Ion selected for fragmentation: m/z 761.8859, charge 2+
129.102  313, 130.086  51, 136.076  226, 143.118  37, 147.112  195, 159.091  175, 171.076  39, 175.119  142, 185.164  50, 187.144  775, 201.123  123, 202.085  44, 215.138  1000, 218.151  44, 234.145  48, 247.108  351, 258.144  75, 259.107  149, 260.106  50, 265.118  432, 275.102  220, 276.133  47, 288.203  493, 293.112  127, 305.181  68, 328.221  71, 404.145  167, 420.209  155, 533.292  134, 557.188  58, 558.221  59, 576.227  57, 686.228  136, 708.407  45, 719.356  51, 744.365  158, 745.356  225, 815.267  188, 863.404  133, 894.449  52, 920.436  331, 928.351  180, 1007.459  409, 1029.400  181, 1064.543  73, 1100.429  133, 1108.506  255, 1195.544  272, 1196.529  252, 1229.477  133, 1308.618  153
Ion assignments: 147.11 -> y1; 234.15 -> y2; 305.18 -> y3; 420.21 -> y4; 533.29 -> y5; 719.36 -> y7; 863.40 -> y9; 920.44 -> y10; 1007.46 -> y11; 1108.51 -> y12; 1195.54 -> y13; 1308.62 -> y14; 215.14 -> b2; 328.22 -> b3; 129.10 -> y1-H2O; 130.09 -> y1-NH3; 187.14 -> a2; 201.12 -> LS internal
Potential peptides:
1. TLLSTSGGSADIDASK: 0.99
PTMs: none
Molecular formula: C62H107N17O27
Error: +3.3 ppm
Matched intensity: 49%
Backbone bonds with an ion: 12 of 15
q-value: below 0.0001
Organism: Mus musculus
Residues the ladder does not order: T1-L2, G8-S9, A10-D11

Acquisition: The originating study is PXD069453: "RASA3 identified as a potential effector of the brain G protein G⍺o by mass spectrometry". Species: Mus musculus. Whole brain lysate pretreated with GDP or GTPγS; anti-Gαo or control IgG crosslinked-bead IP; short SDS-PAGE gel plug, in-gel trypsin digestion; nanoACQUITY UPLC C18, Q Exactive Plus DDA HCD. The sample: material: whole brain lysate immunoprecipitate; treatment: control IgG IP; extract: gel plug in-gel tryptic digest. The protease here was trypsin. What were the spectra measured on? Q Exactive Plus.